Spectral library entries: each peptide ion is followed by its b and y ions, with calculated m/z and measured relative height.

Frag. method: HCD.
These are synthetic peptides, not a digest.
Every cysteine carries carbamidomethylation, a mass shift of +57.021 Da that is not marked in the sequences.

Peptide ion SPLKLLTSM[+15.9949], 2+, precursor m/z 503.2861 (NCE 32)
(166.0532 1.000) = y1
(185.0921 0.203) = b2
(253.0853 0.658) = y2
(270.1812 0.009) = b5++
(298.1761 0.120) = b3
(354.1329 0.174) = y3
(377.2471 0.015) = b7++
(420.7631 0.008) = b8++
(426.2711 0.133) = b4
(459.7701 0.241) = y8++
(467.2170 0.051) = y4
(539.3552 0.239) = b5
(580.3011 0.042) = y5
(652.4392 0.238) = b6
(708.3961 0.208) = y6
(753.4869 0.226) = b7
(821.4801 0.220) = y7
(840.5189 0.093) = b8
(918.5328 0.021) = y8

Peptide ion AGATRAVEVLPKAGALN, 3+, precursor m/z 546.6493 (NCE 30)
(129.0659 0.032) = b2
(133.0608 0.601) = y1
(200.1030 0.033) = b3
(246.1448 0.055) = y2
(264.6481 0.007) = b6++
(301.1506 0.006) = b4
(314.1823 0.030) = b7++
(317.1819 0.003) = y3
(335.6978 0.221) = y7++
(374.2034 0.005) = y4
(378.7036 0.177) = b8++
(392.2398 0.027) = y8++
(428.2378 0.114) = b9++
(445.2405 0.035) = y5
(457.2518 0.024) = b5
(484.7798 0.009) = b10++
(528.2889 0.035) = b6
(533.3062 0.006) = b11++
(573.3355 0.041) = y6
(627.3573 0.088) = b7
(632.8723 0.015) = b13++
(661.3830 0.016) = b14++
(669.3986 0.005) = y13++
(670.3882 1.000) = y7
(696.9016 0.021) = b15++
(719.9225 0.020) = y14++
(753.4435 0.016) = b16++
(755.4410 0.040) = y15++
(756.3999 0.515) = b8
(783.4723 0.077) = y8
(783.9517 0.035) = y16++
(855.4683 0.661) = b9
(882.5407 0.022) = y9
(968.5524 0.418) = b10
(1011.5833 0.010) = y10
(1065.6051 0.003) = b11
(1193.7001 0.005) = b12

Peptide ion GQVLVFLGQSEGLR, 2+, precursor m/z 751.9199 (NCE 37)
(175.1190 0.144) = y1
(186.0873 1.000) = b2
(285.1557 0.701) = b3
(288.2030 0.016) = y2
(345.2245 0.195) = y3
(398.2398 0.137) = b4
(430.2352 0.002) = y8++
(474.2671 0.035) = y4
(497.3082 0.025) = b5
(561.2991 0.080) = y5
(644.3766 0.009) = b6
(689.3577 0.054) = y6
(746.3792 0.517) = y7
(859.4632 0.254) = y8
(1006.5316 0.580) = y9
(1105.6000 0.313) = y10
(1218.6841 0.167) = y11
(1317.7526 0.047) = y12

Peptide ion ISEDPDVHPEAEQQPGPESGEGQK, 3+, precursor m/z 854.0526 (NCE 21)
(147.1128 0.020) = y1
(201.1234 0.192) = b2
(330.1660 0.027) = b3
(332.1928 0.033) = y3
(416.1958 0.021) = y8++
(445.1929 0.277) = b4
(447.2036 0.006) = b8++
(461.2354 0.009) = y4
(493.2329 0.921) = y10++
(518.2569 0.018) = y5
(542.2457 0.008) = b5
(557.2622 0.077) = y11++
(560.2513 0.008) = b10++
(605.2889 0.043) = y6
(621.2914 0.039) = y12++
(657.2726 0.036) = b6
(660.2911 0.018) = b12++
(685.8127 0.019) = y13++
(721.3313 0.010) = y14++
(724.3204 0.109) = b13++
(734.3315 0.014) = y7
(756.3410 0.055) = b7
(788.3497 0.904) = b14++
(831.3843 0.110) = y8
(834.3790 0.168) = y16++
(836.8761 0.041) = b15++
(865.3868 0.091) = b16++
(888.4058 0.075) = y9
(893.4000 0.077) = b8
(902.9084 0.133) = y17++
(952.4427 0.087) = y18++
(978.4345 0.020) = b18++
(985.4585 1.000) = y10
(1009.9561 0.012) = y19++
(1021.9505 0.009) = b19++
(1050.4613 0.042) = b20++
(1058.4825 0.427) = y20++
(1113.5171 0.038) = y11
(1114.9825 0.017) = b21++
(1115.9960 0.175) = y21++
(1119.4952 0.011) = b10
(1180.5173 0.232) = y22++
(1190.5323 0.019) = b11
(1207.5226 0.017) = b23++
(1224.0333 0.205) = y23++
(1241.5757 0.008) = y12
(1319.5750 0.040) = b12
(1447.6335 0.050) = b13
(1575.6921 0.181) = b14

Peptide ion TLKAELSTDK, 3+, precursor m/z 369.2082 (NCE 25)
(147.1128 0.202) = y1
(182.0974 0.015) = y3++
(207.6392 0.004) = b4++
(215.1390 0.111) = b2
(225.6134 0.081) = y4++
(262.1397 0.256) = y2
(272.1605 0.058) = b5++
(282.1554 0.031) = y5++
(328.7025 0.018) = b6++
(343.2340 0.023) = b3
(363.1874 0.311) = y3
(372.2185 0.016) = b7++
(414.2711 0.149) = b4
(446.2427 0.605) = y8++
(450.2195 1.000) = y4
(502.7848 0.328) = y9++
(543.3137 0.417) = b5
(563.3035 0.157) = y5
(656.3978 0.063) = b6
(692.3461 0.065) = y6
(743.4298 0.007) = b7
(763.3832 0.311) = y7
(891.4782 0.013) = y8

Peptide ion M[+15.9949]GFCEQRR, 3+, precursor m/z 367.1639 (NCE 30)
(166.1137 0.038) = y2++
(175.1190 0.522) = y1
(230.1430 0.513) = y3++
(294.6642 0.214) = y4++
(374.6796 1.000) = y5++
(448.2138 0.316) = y6++
(476.7245 0.636) = y7++

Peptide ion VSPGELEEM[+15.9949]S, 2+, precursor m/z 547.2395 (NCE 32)
(106.0499 0.343) = y1
(187.1077 0.851) = b2
(253.0853 1.000) = y2
(382.1279 0.357) = y3
(470.2245 0.244) = b5
(583.3086 0.146) = b6
(624.2545 0.199) = y5
(712.3512 0.189) = b7
(841.3938 0.143) = b8
(907.3713 0.616) = y8

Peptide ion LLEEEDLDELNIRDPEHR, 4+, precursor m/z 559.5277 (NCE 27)
(175.1190 0.031) = y1
(227.1754 0.191) = b2
(269.6403 0.101) = y4++
(312.1779 0.081) = y2
(346.1809 0.008) = y8+++
(356.2180 0.058) = b3
(383.8756 0.023) = y9+++
(405.2043 0.031) = y6++
(426.8898 0.006) = y10+++
(461.7463 0.071) = y7++
(465.2321 0.066) = y11+++
(485.2606 0.054) = b4
(502.9268 0.040) = y12+++
(518.7678 0.382) = y8++
(538.2732 0.229) = y4
(541.2692 0.022) = y13+++
(575.3098 0.399) = y9++
(614.3032 0.045) = b5
(627.2975 0.010) = y15+++
(639.8311 0.433) = y10++
(653.3002 0.009) = y5
(670.3117 0.021) = y16+++
(697.3445 1.000) = y11++
(708.0064 0.029) = y17+++
(729.3301 0.325) = b6
(753.8866 0.153) = y12++
(811.4001 0.173) = y13++
(842.4142 0.036) = b7
(849.4150 0.012) = b14++
(875.9214 0.127) = y14++
(940.4427 0.065) = y15++
(957.4412 0.049) = b8
(1004.9640 0.007) = y16++
(1086.4838 0.029) = b9

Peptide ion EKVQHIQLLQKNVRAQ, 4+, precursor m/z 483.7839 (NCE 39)
(147.0764 0.130) = y1
(208.1151 0.023) = b5+++
(218.1135 0.092) = y2
(258.1448 0.023) = b2
(311.6690 0.016) = b5++
(374.2146 0.281) = y3
(422.2434 0.036) = y7++
(432.2403 0.066) = b7++
(473.2831 0.670) = y4
(478.7854 0.043) = y8++
(485.2718 0.014) = b4
(488.7823 0.038) = b8++
(520.3070 0.037) = b13+++
(535.3275 0.048) = y9++
(545.3244 0.007) = b9++
(587.3260 1.000) = y5
(609.3537 0.013) = b10++
(622.3307 0.066) = b5
(655.8988 0.030) = y11++
(673.4012 0.015) = b11++
(715.4210 0.372) = y6
(724.4282 0.034) = y12++
(735.4148 0.032) = b6
(779.9568 0.015) = b13++
(843.4796 0.171) = y7
(863.4734 0.024) = b7
(956.5636 0.086) = y8
(976.5574 0.013) = b8
(1069.6477 0.054) = y9
(1089.6415 0.009) = b9
(1197.7062 0.036) = y10

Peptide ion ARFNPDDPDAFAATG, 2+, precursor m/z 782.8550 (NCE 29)
(177.0870 0.477) = y2
(228.1455 0.025) = b2
(248.1241 0.114) = y3
(319.1612 0.028) = y4
(375.2139 0.020) = b3
(408.6854 0.031) = b7++
(457.2118 0.018) = b8++
(466.2296 0.017) = y5
(489.2568 0.230) = b4
(514.7252 0.184) = b9++
(550.2438 0.657) = b10++
(623.7780 0.589) = b11++
(659.2966 0.530) = b12++
(694.8151 0.222) = b13++
(701.3365 0.174) = b6
(745.3389 0.093) = b14++
(749.3464 0.034) = y8
(816.3635 1.000) = b7
(1028.4432 0.313) = b9
(1099.4803 0.859) = b10
(1246.5487 0.351) = b11
(1317.5858 0.268) = b12
(1388.6229 0.160) = b13

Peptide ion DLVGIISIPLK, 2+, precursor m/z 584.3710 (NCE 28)
(147.1128 0.064) = y1
(229.1183 0.678) = b2
(328.1867 0.169) = b3
(357.2496 0.335) = y3
(385.2082 0.237) = b4
(392.2706 0.030) = y7++
(470.3155 0.157) = y9++
(498.2922 0.119) = b5
(557.3657 0.203) = y5
(611.3763 0.032) = b6
(670.4498 0.511) = y6
(783.5339 0.127) = y7
(840.5553 1.000) = y8
(939.6237 0.282) = y9

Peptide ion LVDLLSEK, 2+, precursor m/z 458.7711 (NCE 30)
(147.1128 0.064) = y1
(213.1598 0.244) = b2
(276.1554 0.039) = y2
(328.1867 0.092) = b3
(363.1874 0.195) = y3
(476.2715 0.115) = y4
(589.3555 0.136) = y5
(704.3825 1.000) = y6
(803.4509 0.276) = y7

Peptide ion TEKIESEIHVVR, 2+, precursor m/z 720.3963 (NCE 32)
(175.1190 0.223) = y1
(231.0975 0.109) = b2
(274.1874 0.067) = y2
(359.1925 0.157) = b3
(373.2558 0.050) = y3
(472.2766 0.226) = b4
(510.3147 0.178) = y4
(601.3192 0.071) = b5
(605.3511 0.465) = y10++
(623.3987 0.146) = y5
(669.8724 0.053) = y11++
(688.3512 0.112) = b6
(752.4413 0.098) = y6
(839.4734 0.413) = y7
(968.5160 1.000) = y8
(1067.5367 0.044) = b9
(1081.6000 0.728) = y9
(1209.6949 0.144) = y10

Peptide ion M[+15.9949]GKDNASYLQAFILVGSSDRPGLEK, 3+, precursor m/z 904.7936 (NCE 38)
(147.1128 0.107) = y1
(333.1591 0.041) = b3
(442.1844 0.153) = b8++
(448.1860 0.059) = b4
(498.7264 0.161) = b9++
(543.3137 0.216) = y5
(562.2290 0.040) = b5
(562.7557 0.151) = b10++
(598.2742 0.291) = b11++
(633.2661 0.099) = b6
(699.4148 0.367) = y6
(720.2981 0.184) = b7
(814.4418 0.043) = y7
(883.3615 0.418) = b8
(901.4738 0.100) = y8
(988.5058 0.153) = y9
(996.4455 0.235) = b9
(1045.5272 1.000) = y10
(1144.5957 0.644) = y11
(1195.5413 0.101) = b11
(1257.6797 0.492) = y12
(1370.7638 0.211) = y13
(1517.8323 0.123) = y14
(1588.8694 0.106) = y15